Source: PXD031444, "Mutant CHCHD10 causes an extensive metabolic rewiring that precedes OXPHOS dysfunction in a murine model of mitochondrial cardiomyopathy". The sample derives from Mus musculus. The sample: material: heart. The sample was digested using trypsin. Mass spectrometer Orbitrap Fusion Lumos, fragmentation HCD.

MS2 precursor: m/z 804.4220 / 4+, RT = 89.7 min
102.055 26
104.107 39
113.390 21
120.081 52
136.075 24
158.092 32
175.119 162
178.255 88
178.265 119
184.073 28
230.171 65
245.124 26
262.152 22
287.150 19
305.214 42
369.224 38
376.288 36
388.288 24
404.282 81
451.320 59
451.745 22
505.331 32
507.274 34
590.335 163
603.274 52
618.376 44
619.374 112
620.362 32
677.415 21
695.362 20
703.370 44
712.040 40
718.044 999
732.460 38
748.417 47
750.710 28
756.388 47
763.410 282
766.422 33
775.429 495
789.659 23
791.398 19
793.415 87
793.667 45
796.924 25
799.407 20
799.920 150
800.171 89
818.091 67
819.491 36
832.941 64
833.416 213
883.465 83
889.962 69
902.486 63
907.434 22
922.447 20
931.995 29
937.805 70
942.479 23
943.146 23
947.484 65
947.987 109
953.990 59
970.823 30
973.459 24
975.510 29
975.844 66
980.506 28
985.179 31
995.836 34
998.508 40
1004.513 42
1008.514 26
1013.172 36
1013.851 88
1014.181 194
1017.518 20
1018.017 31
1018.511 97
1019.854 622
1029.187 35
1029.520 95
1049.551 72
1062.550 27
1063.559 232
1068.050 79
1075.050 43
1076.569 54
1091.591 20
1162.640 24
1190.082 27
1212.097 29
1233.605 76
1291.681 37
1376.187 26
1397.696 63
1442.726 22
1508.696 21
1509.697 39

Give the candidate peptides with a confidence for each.
1. [TMTpro]-VTNLSEDTRETDLQELFRPFGSISR (high, 99%)

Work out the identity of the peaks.
102.055,imm E
120.081,imm F
158.092,y(1)-NH3
175.119,y(1)
245.124,y(2)-NH3
262.152,y(2)
305.214,whole tag
376.288,a(1)
404.282,b(1)
451.745,y(8)-NH3++
505.331,b(2)
590.335,y(10)++
619.374,b(3)
718.044,y(18)+++
732.460,b(4)
756.388,y(19)+++
763.410,y(7)
766.422,y(13)-H2O++
775.429,y(13)++
799.407,y(20)+++
799.920,p-H2O++++
800.171,p-NH3++++
818.091,b(18)+++
819.491,b(5)
832.941,y(14)++
833.416,b(12)++
883.465,y(15)++
889.962,b(13)++
902.486,y(8)-NH3
937.805,y(24)+++
947.484,b(22)+++
947.987,y(16)++
953.990,b(14)++
985.179,b(23)+++
1014.181,b(24)+++
1017.518,y(17)-NH3++
1018.017,y(17)-NH3++ M+1
1018.511,b(15)++
1049.551,y(9)-NH3
1063.559,b(7)
1068.050,y(18)-NH3++
1075.050,b(16)++
1076.569,y(18)++
1162.640,y(10)-NH3
1190.082,y(20)-NH3++
1233.605,y(21)-NH3++
1291.681,y(11)-NH3
1397.696,y(24)-NH3++

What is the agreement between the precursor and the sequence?
The m/z should be 804.4220 in theory, so the error is -0.1 ppm.